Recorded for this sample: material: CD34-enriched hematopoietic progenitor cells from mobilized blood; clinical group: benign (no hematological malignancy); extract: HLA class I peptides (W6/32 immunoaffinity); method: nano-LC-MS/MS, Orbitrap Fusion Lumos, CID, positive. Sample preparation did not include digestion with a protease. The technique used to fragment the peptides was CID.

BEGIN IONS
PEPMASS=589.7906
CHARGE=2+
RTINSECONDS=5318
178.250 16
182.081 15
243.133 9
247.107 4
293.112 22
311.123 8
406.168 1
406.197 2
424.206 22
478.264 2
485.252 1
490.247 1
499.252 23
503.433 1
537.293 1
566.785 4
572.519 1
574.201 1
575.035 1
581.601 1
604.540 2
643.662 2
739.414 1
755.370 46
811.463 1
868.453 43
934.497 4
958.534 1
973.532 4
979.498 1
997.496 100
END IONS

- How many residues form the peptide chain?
  Peptide length = 9 residues.

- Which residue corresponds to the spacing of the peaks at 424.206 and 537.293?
  gap=113.087; residue=leucine or isoleucine (L/I); residue mass=113.084

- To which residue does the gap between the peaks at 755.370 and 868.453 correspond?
  The residue matching the gap of 113.083 is leucine or isoleucine (L/I), residue mass 113.084.

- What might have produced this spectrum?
  DEFHLILEY
Confidence: 0.99

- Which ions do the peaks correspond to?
  182.081 y(1), 311.123 y(2), 424.206 y(3), 537.293 y(4), 934.497 y(7), 755.370 b(6), 868.453 b(7), 997.496 b(8), 499.252 b(8)²⁺, 293.112 y(2)-H2O, 406.197 y(3)-H2O, 490.247 b(8)-H2O²⁺, 243.133 internal LE

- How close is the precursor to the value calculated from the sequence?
  m/z calculated: 589.7900. Resulting error: +0.9 ppm.

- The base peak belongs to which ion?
  Ion b(8) is the peak at m/z 997.496: the first 8 residues (DEFHLILE), charge 1+.

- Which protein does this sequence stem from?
  ADP-dependent glucokinase (ADPGK, Q9BRR6), residues 204 to 212.

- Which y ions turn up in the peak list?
  y1, y2, y3, y4 and y7.